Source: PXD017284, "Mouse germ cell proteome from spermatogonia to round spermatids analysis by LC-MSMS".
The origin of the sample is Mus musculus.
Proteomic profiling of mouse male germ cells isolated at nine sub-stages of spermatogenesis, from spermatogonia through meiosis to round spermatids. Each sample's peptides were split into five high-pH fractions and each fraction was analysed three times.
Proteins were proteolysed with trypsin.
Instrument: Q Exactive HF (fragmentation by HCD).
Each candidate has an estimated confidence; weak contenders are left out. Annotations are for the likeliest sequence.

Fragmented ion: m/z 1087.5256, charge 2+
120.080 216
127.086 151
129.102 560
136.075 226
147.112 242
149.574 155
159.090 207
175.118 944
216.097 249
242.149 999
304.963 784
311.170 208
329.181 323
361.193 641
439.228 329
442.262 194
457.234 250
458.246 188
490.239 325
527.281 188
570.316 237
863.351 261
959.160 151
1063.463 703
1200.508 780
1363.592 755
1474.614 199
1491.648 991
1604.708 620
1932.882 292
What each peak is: 175.118 -> y(1); 361.193 -> y(2); 490.239 -> y(3); 863.351 -> y(6); 1063.463 -> y(8); 1200.508 -> y(9); 1363.592 -> y(10); 1491.648 -> y(11); 1604.708 -> y(12); 1932.882 -> y(15); 242.149 -> b(2); 457.234 -> b(4); 570.316 -> b(5); 1474.614 -> y(11)-17; 439.228 -> b(4)-18; 216.097 -> internal NT; 311.170 -> internal NTL-18; 329.181 -> internal NTL; 442.262 -> internal NTLI; 136.075 -> immonium Y; 159.090 -> immonium W
Candidate sequences:
1. LQNTLIQYHSIEEDEWR: near certain, 99%
Intensity explained: 79%
Cleavages seen: 11 of 16
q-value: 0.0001
Precursor neutral mass: 2173.037 Da
Order not fixed by the main ion series: L1-Q2, N3-T4, S10-I11, E12-D14